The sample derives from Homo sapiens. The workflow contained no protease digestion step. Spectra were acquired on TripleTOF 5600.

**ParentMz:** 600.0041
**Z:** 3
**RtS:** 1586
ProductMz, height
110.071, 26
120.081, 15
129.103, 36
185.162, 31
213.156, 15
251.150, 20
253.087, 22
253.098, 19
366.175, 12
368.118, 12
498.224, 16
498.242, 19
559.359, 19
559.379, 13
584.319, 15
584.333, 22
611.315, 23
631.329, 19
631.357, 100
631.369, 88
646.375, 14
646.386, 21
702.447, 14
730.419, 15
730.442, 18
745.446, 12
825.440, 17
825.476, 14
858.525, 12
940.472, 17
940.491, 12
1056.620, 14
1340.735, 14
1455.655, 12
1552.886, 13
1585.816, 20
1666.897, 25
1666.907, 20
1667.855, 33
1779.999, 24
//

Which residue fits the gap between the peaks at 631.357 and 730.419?
Gap: 99.062 | Match: valine (V) | Residue mass: 99.068

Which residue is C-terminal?
Leucine or isoleucine [L/I].

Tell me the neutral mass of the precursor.
Taking the proton mass 1.00728 off the m/z and then multiplying by 3 gives 1796.990 Da.

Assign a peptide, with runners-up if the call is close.
LVFRDVKDTILHDNL [firm, 99%]

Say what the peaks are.
498.224  y4
611.315  y5
825.440  y7
940.472  y8
584.319  y10++
1585.816  y13
213.156  b2
631.357  b5
730.419  b6
858.525  b7
1552.886  b13
1666.897  b14
1667.855  y14-NH3
185.162  a2
251.150  internal LH
366.175  internal LHD
110.071  immonium H
120.081  immonium F

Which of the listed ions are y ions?
y4, y5, y7, y8, y10 and y13.